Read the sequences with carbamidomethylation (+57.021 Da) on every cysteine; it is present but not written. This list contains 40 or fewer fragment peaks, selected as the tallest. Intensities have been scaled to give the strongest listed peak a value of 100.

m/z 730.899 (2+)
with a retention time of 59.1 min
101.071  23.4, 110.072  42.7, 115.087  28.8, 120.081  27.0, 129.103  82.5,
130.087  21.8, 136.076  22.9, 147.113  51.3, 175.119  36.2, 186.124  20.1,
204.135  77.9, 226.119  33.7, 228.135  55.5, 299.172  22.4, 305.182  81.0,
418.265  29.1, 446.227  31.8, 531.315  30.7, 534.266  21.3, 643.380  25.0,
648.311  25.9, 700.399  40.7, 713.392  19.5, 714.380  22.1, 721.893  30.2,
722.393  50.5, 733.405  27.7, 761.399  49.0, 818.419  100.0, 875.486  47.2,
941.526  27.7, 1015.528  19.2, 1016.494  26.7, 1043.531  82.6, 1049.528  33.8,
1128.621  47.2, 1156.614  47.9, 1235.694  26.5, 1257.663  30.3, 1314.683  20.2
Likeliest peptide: TRFENLGPQLTGK - 99%
Mods: none
Chemical formula: C64H105N19O20
Monoisotopic mass: 1459.7783 Da
Explained intensity: 73%
Bonds covered: 8 of 12
From protein: Transcription factor SOX-6 (SOX6, P35712)
Precursor neutral mass: 1459.783 Da
Residues the ladder does not order: T1-E4, P8-Q9
Ion assignments: {"101.071": "imm(Q)", "120.081": "imm(F)", "129.103": "y1-18", "130.087": "y1-17", "147.113": "y1", "186.124": "y2-18", "204.135": "y2", "226.119": "internal PQ", "228.135": "internal NL", "305.182": "y3", "418.265": "y4", "534.266": "b4", "643.380": "y6", "648.311": "b5", "700.399": "y7", "721.893": "parent-18^2+", "722.393": "parent-18^2+ isotope", "733.405": "a6", "761.399": "b6", "818.419": "b7", "1015.528": "a9", "1043.531": "b9", "1128.621": "a10", "1156.614": "b10", "1257.663": "b11", "1314.683": "b12"}

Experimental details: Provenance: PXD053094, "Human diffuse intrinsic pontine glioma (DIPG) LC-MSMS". Sample source (organism): Homo sapiens. Experimental condition: material: anti-Flag immunoprecipitate from whole-cell lysate; extract: Flag affinity pull-down, SDS-PAGE gel bands. Peptides were generated by digestion with trypsin. Fragmentation: HCD; instrument: Q Exactive HF.